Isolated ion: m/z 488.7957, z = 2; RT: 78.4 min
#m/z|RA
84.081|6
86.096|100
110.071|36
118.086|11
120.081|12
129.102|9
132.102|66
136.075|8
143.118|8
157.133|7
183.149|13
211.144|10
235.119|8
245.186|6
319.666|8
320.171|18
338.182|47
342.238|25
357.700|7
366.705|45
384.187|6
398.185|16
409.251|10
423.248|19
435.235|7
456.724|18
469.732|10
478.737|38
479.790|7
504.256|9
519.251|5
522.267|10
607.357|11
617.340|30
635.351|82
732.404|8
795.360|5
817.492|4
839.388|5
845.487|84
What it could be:
* SLHPSLPLL, 99%
PTMs: none; Chemical formula: C46H77N11O12; Matched intensity: 78%; Bond coverage: 6 of 8; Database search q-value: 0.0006; Protein: Telomerase Cajal body protein 1 (WRAP53, Q9BUR4); Position in protein: 468-476; Organism: Homo sapiens; Measured neutral mass: 975.577 Da
Ion assignments: 86.096: immonium L/I; 110.071: immonium H; 132.102: y(1); 183.149: internal LP-CO; 211.144: internal LP; 235.119: internal HP; 245.186: y(2); 320.171: b(3)-H2O; 338.182: b(3); 342.238: y(3); 357.700: b(7)-H2O^2+; 366.705: b(7)^2+; 423.248: b(8)^2+; 435.235: b(4); 479.790: p-H2O^2+; 504.256: b(5)-H2O; 522.267: b(5); 607.357: a(6); 617.340: b(6)-H2O; 635.351: b(6); 732.404: b(7); 817.492: a(8); 845.487: b(8)

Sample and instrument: Species sampled: Homo sapiens. The peptides were analyzed without enzymatic digestion. The spectra come from Orbitrap Fusion, and fragmentation was by HCD.